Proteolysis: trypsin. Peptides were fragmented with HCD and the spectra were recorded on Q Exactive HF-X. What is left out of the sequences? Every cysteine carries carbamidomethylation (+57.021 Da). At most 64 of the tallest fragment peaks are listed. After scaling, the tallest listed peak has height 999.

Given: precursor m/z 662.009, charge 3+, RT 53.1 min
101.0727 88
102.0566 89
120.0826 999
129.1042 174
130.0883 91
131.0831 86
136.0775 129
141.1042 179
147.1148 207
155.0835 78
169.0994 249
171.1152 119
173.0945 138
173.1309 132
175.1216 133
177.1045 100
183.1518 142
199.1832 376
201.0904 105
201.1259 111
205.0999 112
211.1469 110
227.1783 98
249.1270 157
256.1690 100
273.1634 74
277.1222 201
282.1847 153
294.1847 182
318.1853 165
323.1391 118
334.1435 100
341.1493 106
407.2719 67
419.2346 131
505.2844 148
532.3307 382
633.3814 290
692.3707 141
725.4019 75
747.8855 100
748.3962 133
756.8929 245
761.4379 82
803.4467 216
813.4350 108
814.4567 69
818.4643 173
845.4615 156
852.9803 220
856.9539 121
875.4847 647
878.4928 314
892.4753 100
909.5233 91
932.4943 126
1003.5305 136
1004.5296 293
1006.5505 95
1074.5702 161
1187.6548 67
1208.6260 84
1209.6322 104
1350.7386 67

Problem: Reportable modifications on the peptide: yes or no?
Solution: None.

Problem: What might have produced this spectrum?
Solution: EAASIETFEKENEVLFK
Certainty: secure

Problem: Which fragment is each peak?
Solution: {"y1": 147.11, "y2": 294.18, "y3": 407.27, "y11 2+": 692.37, "y12 2+": 756.89, "y13 2+": 813.44, "y14 2+": 856.95, "y15 2+": 892.48, "b2": 201.09, "y1-H2O": 129.10, "y1-NH3": 130.09, "y12-H2O 2+": 747.89, "b4-H2O": 341.15, "a1": 102.06, "a2": 173.09, "imm(F)": 120.08}
Probable co-eluting peptide: LGFEGGQTPLFR [z=2] - b2 171.12, y1 175.12, b3 318.19, y4 532.33, y5 633.38, y6 761.44, y7 818.46, y8 875.48, y9 1004.53, y11 1208.63